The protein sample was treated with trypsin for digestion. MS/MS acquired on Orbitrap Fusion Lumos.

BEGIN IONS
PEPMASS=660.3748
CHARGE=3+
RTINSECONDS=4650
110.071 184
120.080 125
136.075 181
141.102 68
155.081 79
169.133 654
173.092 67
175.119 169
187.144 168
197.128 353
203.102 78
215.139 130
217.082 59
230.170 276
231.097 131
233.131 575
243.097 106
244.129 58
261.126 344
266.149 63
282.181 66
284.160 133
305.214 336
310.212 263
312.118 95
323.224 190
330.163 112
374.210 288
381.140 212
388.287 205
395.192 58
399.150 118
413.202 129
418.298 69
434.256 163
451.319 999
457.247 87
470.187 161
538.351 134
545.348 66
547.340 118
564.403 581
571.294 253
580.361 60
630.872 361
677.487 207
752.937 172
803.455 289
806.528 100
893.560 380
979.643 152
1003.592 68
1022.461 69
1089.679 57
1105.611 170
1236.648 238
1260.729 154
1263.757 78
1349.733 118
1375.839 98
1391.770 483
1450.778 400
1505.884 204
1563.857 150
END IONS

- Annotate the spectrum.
  y(1) at 175.119; b(2)-CH4SO at 197.128; a(2) at 233.131; b(2) at 261.126; cleaved tag at 305.214; b(3)-CH4SO at 310.212; b(3) at 374.210; b(4)-H2O at 457.247; y(5) at 571.294; y(9)(2+) at 630.872; y(11)(2+) at 752.937; y(12)(2+) at 803.455; y(6) at 1003.592; y(9) at 1260.729; y(10) at 1391.770; b(11) at 1505.884

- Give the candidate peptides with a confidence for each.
  M[Oxidation]LITIMGTVK[TMTpro]PNANR [0.99]

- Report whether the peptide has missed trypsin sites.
  There are none.

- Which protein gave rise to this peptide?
  Galectin-3 (Lgals3, P16110), residues 144 to 158.

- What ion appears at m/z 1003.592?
  It is y(6) at m/z 1003.592: the last 6 residues (KPNANR), charge 1+.